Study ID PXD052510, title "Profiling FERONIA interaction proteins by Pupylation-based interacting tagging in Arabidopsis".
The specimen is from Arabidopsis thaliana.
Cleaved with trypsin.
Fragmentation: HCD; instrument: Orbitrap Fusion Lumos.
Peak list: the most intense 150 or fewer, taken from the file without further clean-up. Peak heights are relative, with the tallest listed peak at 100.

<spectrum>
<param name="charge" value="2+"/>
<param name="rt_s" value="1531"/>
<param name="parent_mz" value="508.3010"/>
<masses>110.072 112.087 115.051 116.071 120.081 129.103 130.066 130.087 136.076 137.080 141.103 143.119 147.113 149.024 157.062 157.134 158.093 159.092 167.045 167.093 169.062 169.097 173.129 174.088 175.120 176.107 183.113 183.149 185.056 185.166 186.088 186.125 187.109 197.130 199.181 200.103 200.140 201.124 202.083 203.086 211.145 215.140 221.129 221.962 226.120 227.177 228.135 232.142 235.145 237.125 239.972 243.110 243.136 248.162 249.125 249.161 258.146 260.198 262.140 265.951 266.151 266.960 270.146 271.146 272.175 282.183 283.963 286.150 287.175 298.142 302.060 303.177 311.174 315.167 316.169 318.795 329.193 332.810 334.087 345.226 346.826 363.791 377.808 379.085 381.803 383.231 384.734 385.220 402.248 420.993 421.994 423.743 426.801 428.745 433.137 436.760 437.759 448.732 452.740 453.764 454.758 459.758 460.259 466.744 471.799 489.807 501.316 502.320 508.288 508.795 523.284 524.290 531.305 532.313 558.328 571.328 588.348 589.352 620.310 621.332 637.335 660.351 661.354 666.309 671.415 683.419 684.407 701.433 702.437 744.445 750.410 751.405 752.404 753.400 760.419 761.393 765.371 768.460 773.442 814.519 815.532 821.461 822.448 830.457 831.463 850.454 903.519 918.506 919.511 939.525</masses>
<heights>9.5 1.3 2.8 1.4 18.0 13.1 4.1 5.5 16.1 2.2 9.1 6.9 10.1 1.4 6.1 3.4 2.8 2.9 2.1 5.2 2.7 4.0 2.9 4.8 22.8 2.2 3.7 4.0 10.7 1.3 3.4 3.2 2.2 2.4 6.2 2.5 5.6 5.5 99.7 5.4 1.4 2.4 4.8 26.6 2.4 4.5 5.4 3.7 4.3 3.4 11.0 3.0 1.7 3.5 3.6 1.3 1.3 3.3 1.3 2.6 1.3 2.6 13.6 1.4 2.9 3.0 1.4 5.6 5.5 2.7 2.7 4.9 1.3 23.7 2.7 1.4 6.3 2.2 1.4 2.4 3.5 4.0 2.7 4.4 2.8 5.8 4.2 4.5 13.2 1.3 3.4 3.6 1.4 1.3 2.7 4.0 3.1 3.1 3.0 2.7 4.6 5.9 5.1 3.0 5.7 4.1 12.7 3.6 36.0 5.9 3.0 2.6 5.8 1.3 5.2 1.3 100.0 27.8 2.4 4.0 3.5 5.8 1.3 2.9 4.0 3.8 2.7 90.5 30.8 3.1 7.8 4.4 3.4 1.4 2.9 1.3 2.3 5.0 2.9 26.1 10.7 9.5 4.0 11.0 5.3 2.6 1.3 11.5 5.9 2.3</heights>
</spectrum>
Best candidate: SNILSVVQR
Estimated confidence: secure, 99%
Elemental formula: C43H78N14O14; Theoretical neutral mass: 1014.5822 Da; Share of listed intensity explained: 51%; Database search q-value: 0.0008; Precursor neutral mass: 1014.587 Da; Residues the ladder does not order: S1-N2
Assignments: 112.087 = R-NH3 immonium | 158.093 = y1-NH3 | 169.097 = int. SV-H2O | 173.129 = int. LS-CO | 174.088 = a2 | 175.120 = y1 | 183.113 = int. LS-H2O | 185.056 = b2-NH3 | 187.109 = int. SV | 199.181 = int. IL-CO | 200.140 = int. NI-CO | 201.124 = int. LS | 202.083 = b2 | 203.086 = b2+i | 227.177 = int. IL | 228.135 = int. NI | 286.150 = y2-NH3 | 287.175 = a3 | 298.142 = b3-NH3 | 303.177 = y2 | 315.167 = b3 | 316.169 = b3+i | 385.220 = y3-NH3 | 402.248 = y3 | 501.316 = y4 | 502.320 = y4+i | 588.348 = y5 | 589.352 = y5+i | 683.419 = y6-H2O | 684.407 = y6-NH3 | 701.433 = y6 | 702.437 = y6+i | 814.519 = y7